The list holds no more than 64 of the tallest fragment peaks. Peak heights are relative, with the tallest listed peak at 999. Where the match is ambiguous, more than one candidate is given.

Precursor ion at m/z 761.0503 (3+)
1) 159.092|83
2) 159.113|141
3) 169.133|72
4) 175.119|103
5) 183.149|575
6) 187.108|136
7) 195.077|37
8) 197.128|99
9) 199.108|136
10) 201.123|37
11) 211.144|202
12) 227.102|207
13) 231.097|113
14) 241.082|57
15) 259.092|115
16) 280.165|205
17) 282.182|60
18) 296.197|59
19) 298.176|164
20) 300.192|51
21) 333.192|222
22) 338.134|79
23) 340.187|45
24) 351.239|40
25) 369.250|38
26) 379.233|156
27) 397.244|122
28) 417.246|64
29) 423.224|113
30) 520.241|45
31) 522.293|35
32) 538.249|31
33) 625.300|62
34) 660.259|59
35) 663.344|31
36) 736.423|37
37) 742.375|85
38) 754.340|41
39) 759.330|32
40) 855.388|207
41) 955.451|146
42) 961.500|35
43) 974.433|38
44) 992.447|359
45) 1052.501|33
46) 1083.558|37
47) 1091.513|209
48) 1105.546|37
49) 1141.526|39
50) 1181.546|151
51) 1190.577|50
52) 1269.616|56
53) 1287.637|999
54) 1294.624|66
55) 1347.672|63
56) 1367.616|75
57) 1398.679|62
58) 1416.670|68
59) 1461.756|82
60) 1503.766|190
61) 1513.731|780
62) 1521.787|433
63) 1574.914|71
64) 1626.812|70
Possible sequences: {"EEPISVLPEPVVHTEYEWK": "confident"}
Molecular formula: C106H157N23O33
Theoretical neutral mass: 2280.1314 Da
Backbone bonds with an ion: 12 of 18
Order not shown by the fragments: P3-V6, Y16-E17, W18-K19
Explained peaks:
159.092  immonium W
159.113  int. SV-28
169.133  int. PV-28
183.149  int. PI-28
187.108  int. SV
197.128  int. PV
199.108  int. EP-28
201.123  int. IS
211.144  int. PI
227.102  int. EP
231.097  a2
241.082  b2-18
259.092  b2
280.165  int. PIS-18
282.182  int. ISV-18
296.197  int. PVV
298.176  int. PIS
300.192  int. ISV
333.192  y2
338.134  b3-18
340.187  int. EPI
397.244  int. PISV
423.224  int. PEPV
522.293  int. PEPVV
538.249  b5-18
625.300  y4
663.344  int. PVVHTE
754.340  y5
855.388  y6
974.433  y7-18
992.447  y7
1091.513  y8
1190.577  y9
1269.616  y10-18
1287.637  y10
1398.679  y11-18
1416.670  y11
1513.731  y12
1626.812  y13

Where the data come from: Source organism: Schistosoma mansoni. Recorded for this sample: material: esophageal fragment; time: adult, 45 days after mouse infection. Proteins were cut into peptides with trypsin.